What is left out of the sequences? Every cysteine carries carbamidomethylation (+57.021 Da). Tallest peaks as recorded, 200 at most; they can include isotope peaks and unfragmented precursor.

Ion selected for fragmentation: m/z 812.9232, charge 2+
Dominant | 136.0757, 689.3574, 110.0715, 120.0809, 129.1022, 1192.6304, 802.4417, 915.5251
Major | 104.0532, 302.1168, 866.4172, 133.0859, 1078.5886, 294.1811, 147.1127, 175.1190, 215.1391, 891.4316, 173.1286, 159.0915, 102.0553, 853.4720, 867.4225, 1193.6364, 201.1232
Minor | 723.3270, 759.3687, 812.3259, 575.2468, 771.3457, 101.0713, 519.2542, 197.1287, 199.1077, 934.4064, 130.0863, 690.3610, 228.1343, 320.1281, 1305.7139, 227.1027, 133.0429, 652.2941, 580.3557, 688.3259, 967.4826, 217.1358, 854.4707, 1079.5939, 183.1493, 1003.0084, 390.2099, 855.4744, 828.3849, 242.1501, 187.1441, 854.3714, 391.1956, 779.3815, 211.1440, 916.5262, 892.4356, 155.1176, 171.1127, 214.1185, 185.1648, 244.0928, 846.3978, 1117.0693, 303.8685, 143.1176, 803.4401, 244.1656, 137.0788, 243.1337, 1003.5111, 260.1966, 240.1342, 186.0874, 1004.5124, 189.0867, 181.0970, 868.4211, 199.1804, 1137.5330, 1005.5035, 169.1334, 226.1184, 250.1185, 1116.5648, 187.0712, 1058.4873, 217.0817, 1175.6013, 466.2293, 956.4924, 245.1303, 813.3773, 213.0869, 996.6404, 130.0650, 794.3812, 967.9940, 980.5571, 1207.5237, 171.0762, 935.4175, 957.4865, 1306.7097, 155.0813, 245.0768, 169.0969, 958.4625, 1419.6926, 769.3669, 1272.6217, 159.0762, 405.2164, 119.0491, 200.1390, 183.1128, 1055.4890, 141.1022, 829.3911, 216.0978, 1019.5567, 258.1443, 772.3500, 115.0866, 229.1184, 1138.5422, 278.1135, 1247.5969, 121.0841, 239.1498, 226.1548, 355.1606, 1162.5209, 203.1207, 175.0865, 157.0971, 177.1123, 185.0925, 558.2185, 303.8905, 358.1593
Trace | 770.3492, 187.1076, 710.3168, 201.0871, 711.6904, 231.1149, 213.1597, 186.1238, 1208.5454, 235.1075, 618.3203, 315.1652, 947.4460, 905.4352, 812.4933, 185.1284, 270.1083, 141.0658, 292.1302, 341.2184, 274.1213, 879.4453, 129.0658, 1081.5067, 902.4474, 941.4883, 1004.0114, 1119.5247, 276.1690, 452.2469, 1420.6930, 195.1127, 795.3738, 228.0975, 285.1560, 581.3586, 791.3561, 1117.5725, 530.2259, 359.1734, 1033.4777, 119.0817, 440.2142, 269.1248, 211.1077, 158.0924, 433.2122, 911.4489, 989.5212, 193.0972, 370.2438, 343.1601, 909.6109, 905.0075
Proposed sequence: STMINYLLGLENTR (99%)
Mods: none
Theoretical neutral mass: 1623.8290 Da
Precursor error: +1.7 ppm
Matched intensity: 30%
Bonds covered: 11 of 13
Protein: Sarcalumenin (SRL, Q86TD4)
Peak labels:
102.0553 → E immonium
104.0532 → M immonium
136.0757 → Y immonium
137.0788 → Y immonium 13C
158.0924 → y1-NH3
171.0762 → b2-H2O
175.1190 → y1
189.0867 → b2
276.1690 → y2
292.1302 → a3
302.1168 → b3-H2O
320.1281 → b3
359.1734 → int MIN
390.2099 → y3
391.1956 → int INY
405.2164 → a4
433.2122 → b4
519.2542 → y4
530.2259 → b5-NH3
689.3574 → y6
690.3610 → y6 13C
710.3168 → b6
802.4417 → y7
803.4401 → y7 13C
915.5251 → y8
916.5262 → y8 13C
1078.5886 → y9
1079.5939 → y9 13C
1175.6013 → y10-NH3
1192.6304 → y10
1193.6364 → y10 13C
1305.7139 → y11
1306.7097 → y11 13C

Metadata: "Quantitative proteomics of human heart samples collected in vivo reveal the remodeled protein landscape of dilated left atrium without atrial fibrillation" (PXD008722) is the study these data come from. The origin of the sample is Homo sapiens. Sample details: material: right atrium biopsy; clinical group: mitral valve regurgitation; fraction: 5. Cleavage enzyme: trypsin. Spectra were acquired by HCD fragmentation; the instrument was Q Exactive.